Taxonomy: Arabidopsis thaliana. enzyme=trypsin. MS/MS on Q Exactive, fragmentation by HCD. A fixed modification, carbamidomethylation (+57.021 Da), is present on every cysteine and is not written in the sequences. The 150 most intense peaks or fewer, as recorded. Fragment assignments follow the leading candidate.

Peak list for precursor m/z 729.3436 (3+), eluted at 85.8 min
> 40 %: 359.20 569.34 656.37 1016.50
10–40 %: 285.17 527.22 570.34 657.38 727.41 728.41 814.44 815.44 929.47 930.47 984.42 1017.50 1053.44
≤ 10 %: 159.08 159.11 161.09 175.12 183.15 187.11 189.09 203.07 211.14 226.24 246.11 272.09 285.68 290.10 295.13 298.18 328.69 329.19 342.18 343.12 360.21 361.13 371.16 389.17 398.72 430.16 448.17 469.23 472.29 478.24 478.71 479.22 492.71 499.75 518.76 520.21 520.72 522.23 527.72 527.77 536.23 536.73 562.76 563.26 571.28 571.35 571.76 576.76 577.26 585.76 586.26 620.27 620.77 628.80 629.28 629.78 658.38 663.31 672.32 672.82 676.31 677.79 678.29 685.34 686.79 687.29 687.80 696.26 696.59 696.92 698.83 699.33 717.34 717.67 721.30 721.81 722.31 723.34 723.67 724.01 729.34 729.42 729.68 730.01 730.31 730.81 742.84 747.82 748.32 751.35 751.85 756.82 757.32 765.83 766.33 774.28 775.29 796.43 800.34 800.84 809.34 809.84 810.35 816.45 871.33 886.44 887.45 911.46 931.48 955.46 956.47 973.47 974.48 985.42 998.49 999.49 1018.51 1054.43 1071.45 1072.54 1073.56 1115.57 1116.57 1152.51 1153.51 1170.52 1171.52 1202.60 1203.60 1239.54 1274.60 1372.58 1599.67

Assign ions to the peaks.
  569.34 y5
  656.37 y6
  359.20 y3
  1016.50 y10
  727.41 y7
  814.44 y8
  570.34 y5 13C
  657.38 y6 13C
  929.47 y9
  1017.50 y10 13C
  1053.44 b9-H2O
  984.42 b8
  527.22 b9-H2O^2
  285.17 y5^2
  728.41 y7 13C
  930.47 y9 13C
  815.44 y8 13C
  686.79 b12^2
  723.67 precursor-H2O^3 13C
  721.30 b13-H2O^2
  1170.52 b10
  328.69 y6^2
  774.28 b6
  1071.45 b9
  576.76 b10-H2O^2
  998.49 y10-H2O
  159.11 internal-SV-CO
  187.11 internal-SV
  721.81 b13-H2O^2 13C
  527.72 b9-H2O^2 13C
  886.44 b8-H3PO4
  536.23 b9^2
  723.34 precursor-H2O^3
  360.21 y3 13C
  1202.60 y12
  183.15 internal-PL-CO
  985.42 b8 13C
  756.82 b14-H2O^2
  677.79 b12-H2O^2
  1018.51 y10 13C2
  342.18 y3-NH3
  1152.51 b10-H2O
  272.09 internal-SDS-H2O
  724.01 precursor-H2O^3 13C2
  203.07 internal-SD
  999.49 y10-H2O 13C
  629.28 b11^2
  1115.57 y11
  809.34 b15^2
  973.47 b9-H3PO4
  290.10 internal-SDS
  189.09 b2
  577.26 b10-H2O^2 13C
  800.84 b15-H2O^2 13C
  800.34 b15-H2O^2
  1171.52 b10 13C
  676.31 b6-H3PO4
  1072.54 b10-H3PO4
  472.29 y4
  687.29 b12^2 13C
  1203.60 y12 13C
  285.68 y5^2 13C
  175.12 y1
  729.68 precursor^3 13C
  729.34 precursor^3
  571.35 y5 13C2
  757.32 b14-H2O^2 13C
  620.27 b11-H2O^2
  389.17 internal-SVSD
  629.78 b11^2 13C
  658.38 y6 13C2
  585.76 b10^2
  887.45 b8-H3PO4 13C
  161.09 a2
  911.46 y9-H2O
  211.14 internal-PL
  765.83 b14^2
  1153.51 b10-H2O 13C
  809.84 b15^2 13C
  536.73 b9^2 13C
  361.13 internal-SDSA
  974.48 b9-H3PO4 13C
  499.75 y10-H2O^2
  159.08 internal-SA
  329.19 y6^2 13C
  1116.57 y11 13C
  298.18 internal-PLS
  492.71 b8^2
  730.01 precursor^3 13C2
  1239.54 b11-H2O
  816.45 y8 13C2
  775.29 b6 13C
  766.33 b14^2 13C
  722.31 b13-H2O^2 13C2
  678.29 b12-H2O^2 13C
  398.72 y8-H2O^2
  729.42 y7 13C2
  687.80 b12^2 13C2
  620.77 b11-H2O^2 13C
  796.43 y8-H2O
  246.11 internal-SAS
  931.48 y9 13C2
  1599.67 b15-H2O
  810.35 b15^2 13C2
  586.26 b10^2 13C
  1274.60 b12-H3PO4
  1372.58 b12
  871.33 b7

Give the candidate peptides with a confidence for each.
TSS(ph)FRDPLSVSDSASPIPSR, probability 0.85; else TS(ph)SFRDPLSVSDSASPIPSR, probability 0.05

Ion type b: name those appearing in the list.
b2, b6, b7, b8, b9, b10, b11, b12, b14 and b15.

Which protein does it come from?
(thale cress) hypothetical protein (AT9943_LOCUS23186, A0A7G2FN03), residues 63 to 82; number of other genes with the same peptide: 4.

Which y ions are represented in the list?
y1, y3, y4, y5, y6, y7, y8, y9, y10, y11 and y12.

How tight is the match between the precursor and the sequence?
Against the calculated m/z of 729.3424, the error is +1.7 ppm.